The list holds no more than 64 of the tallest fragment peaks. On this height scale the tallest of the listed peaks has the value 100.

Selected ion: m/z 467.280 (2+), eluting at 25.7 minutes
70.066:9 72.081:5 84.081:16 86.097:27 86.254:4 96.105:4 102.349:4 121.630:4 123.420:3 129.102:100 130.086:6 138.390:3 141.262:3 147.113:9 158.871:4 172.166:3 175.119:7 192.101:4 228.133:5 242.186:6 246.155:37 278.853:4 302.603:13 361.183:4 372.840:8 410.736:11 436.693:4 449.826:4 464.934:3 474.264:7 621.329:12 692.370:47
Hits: {"LKAFLDAR": "99%"}
Modifications: none
Elemental formula: C43H72N12O11
Monoisotopic mass: 932.5444 Da
Share of listed intensity explained: 46%
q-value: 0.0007
Protein: Stress response protein ish1 (ASPBRDRAFT_125142, A0A1L9UJN0)
Location: 310-317
Precursor neutral mass: 932.545 Da
Order not fixed by the main ion series: none
Fragment assignments:
84.081 imm. K-NH3
86.097 imm. L/I
175.119 y1
242.186 b2
246.155 y2
361.183 y3
410.736 y7(2+)
474.264 y4
621.329 y5
692.370 y6

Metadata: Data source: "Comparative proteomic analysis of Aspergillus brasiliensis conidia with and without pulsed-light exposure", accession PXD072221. Organism: Aspergillus brasiliensis CBS 101740. The digestion used trypsin. Instrument for these spectra: Q Exactive HF.